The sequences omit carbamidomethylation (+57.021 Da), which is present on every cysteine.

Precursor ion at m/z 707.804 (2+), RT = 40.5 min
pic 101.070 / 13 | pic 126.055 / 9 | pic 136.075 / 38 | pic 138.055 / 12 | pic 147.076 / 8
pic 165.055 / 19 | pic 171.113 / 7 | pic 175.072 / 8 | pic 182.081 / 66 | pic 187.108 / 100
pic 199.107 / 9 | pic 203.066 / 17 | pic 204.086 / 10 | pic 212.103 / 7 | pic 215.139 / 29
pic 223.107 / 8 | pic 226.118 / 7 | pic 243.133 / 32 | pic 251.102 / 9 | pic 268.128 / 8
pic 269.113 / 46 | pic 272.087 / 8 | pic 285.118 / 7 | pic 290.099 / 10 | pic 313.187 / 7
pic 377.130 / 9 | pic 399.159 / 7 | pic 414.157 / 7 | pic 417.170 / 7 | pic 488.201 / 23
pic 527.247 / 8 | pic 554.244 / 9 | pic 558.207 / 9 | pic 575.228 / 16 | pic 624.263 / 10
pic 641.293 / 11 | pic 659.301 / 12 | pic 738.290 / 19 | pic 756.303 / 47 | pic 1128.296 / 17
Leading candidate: LESGGTNPTSSDSY (highly likely, 90%)
Mods: none
Formula: C57H87N15O27
Share of listed intensity explained: 63%
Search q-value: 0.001
Precursor neutral mass: 1413.593 Da
Order not shown by the fragments: L1-E2, S3-N7, P8-T9, S10-D12
What each peak is:
imm. Y 136.08
internal SS-CO 147.08
internal PT-CO 171.11
internal SS 175.07
y1 182.08
internal PT 199.11
internal SD 203.07
internal NP 212.10
a2 215.14
b2 243.13
y2-H2O 251.10
y2 269.11
internal SSD-H2O 272.09
internal SSD 290.10
internal SSDS 377.13
internal PTSSD 488.20
b6-H2O 527.25
y5 558.21
internal PTSSDS 575.23
b7-H2O 641.29
b7 659.30
y7-H2O 738.29
y7 756.30

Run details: Taxonomy: Mus musculus. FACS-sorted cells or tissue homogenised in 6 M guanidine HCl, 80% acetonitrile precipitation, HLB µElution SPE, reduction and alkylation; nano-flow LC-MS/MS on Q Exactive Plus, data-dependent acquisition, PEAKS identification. The peptides went into the measurement without being digested by a protease.